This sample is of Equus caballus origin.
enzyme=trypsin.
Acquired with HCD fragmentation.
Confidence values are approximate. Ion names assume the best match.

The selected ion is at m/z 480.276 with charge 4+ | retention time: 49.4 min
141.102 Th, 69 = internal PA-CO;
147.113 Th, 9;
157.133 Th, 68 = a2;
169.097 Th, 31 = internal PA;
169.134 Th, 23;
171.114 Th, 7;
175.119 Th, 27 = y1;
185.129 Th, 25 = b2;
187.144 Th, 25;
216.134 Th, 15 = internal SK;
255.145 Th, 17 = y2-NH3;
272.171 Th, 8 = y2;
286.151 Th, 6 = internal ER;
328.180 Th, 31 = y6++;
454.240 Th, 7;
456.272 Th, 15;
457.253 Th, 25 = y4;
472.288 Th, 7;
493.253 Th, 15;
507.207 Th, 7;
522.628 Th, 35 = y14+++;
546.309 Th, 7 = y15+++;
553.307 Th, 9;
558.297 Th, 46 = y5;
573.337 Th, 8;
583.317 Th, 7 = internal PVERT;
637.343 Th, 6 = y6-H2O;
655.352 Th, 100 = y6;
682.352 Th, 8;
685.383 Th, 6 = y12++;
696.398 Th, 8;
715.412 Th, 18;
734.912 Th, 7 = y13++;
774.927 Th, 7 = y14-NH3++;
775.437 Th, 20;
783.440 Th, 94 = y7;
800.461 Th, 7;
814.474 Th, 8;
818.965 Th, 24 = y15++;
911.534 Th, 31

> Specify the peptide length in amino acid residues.
The peptide is 18 residues long.

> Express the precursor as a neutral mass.
Result 1917.075 Da; calc: (m/z − 1.00728) × 4.

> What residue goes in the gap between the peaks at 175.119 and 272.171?
The residue mass of proline (P) is 97.053, which matches the gap of 97.052.

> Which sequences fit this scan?
ALPAPVERTISKPTGQPR (very strong, 99%)